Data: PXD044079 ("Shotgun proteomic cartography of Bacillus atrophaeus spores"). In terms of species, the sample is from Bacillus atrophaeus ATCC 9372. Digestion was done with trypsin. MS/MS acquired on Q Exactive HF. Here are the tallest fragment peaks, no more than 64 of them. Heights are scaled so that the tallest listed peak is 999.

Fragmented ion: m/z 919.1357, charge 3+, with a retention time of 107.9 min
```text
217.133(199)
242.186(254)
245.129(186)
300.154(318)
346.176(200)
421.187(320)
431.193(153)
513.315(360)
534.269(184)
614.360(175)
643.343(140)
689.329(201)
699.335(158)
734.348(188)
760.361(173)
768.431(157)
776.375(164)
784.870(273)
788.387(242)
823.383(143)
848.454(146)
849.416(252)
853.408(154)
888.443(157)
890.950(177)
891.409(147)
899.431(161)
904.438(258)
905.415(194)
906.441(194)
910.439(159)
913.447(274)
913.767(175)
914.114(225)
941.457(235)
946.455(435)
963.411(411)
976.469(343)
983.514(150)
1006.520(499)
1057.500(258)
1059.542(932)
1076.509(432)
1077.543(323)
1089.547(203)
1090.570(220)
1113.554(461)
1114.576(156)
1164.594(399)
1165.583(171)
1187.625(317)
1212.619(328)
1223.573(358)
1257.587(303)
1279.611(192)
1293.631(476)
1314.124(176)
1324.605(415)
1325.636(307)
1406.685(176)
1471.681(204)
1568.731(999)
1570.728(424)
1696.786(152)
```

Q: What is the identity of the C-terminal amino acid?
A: That is lysine (K).

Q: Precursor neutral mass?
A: 2754.385 Da; that is (m/z − 1.00728) times 3.

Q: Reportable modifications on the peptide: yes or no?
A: Yes, it is modified: carbamidomethylation on C5 and carbamidomethylation on C24.

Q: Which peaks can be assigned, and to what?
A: y4 421.187 | y5 +I 534.269 | y7 +AE 734.348 | y9 +ND 963.411 | y10 +L 1076.509 | y11 +F 1223.573 | y12 +T 1324.605 | y13 +F 1471.681 | y14 +P 1568.731 | y14^2 784.870 | y23^2 1257.587 | y24^2 +L 1314.124 | b2 +KL 242.186 | b6 689.329 | b7 +V 788.387 | b9 +SA 946.455 | b10 +L 1059.542 | b11 +K 1187.625 | y14-NH3^2 776.375 | parent-NH3^3 913.447 | internal-PF-CO 217.133 | internal-PF 245.129 | internal-PFT 346.176

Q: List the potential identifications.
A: KLTAC[Carbamidomethyl]DVSALKPFTFLNDAEIGGC[Carbamidomethyl]K
Probability correct: 99%
Likely also present: IADMLESAGTFSTPLQR/2 at m/z 918.96, with b3 300.154 | b4 431.193 | y5 614.360 | y7 848.454 | y9 1006.520 | y11 1164.594 | y12 1293.631